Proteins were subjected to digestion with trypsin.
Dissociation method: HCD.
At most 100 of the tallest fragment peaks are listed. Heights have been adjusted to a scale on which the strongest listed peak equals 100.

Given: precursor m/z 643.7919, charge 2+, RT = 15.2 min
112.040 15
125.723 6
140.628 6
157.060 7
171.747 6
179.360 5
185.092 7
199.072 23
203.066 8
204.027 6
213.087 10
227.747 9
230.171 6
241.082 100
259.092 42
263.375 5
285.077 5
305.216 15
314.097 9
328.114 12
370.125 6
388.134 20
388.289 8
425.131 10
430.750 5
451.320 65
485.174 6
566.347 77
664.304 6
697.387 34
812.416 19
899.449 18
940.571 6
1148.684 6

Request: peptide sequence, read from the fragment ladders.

At charge 2+, a precursor m/z of 643.7919 gives a neutral mass of 1285.569 Da.

y ladder, starting at 19.018 for water plus a proton, read from the C-terminus:
y1 451.320: +432.302 = K(+304.21)
y2 566.347: +115.027 = D
y3 697.387: +131.040 = M
y4 812.416: +115.029 = D
y5 899.449: +87.033 = S
Whole peptide (MH+) minus the last y ion: 387.13 = a stretch that the mass alone does not identify

Starting from a proton (1.007), the b series reads from the N-terminus:
b2 259.092: +258.085 = tentatively E + E
b3 388.134: +129.042 = E

From these steps alone: <258.085>ESDMDK(tmtpro).

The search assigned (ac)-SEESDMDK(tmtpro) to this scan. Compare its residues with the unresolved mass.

258.085: (ac)-SE, 258.085 by calculation
The peptide's calculated mass is 1285.567 Da.

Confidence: confident, 99%
Annotated peaks: 203.066 is SD internal | 241.082 is b2-H2O | 259.092 is b2 | 305.216 is tag ion | 370.125 is b3-H2O | 388.134 is b3 | 451.320 is y1 | 566.347 is y2 | 697.387 is y3 | 812.416 is y4 | 899.449 is y5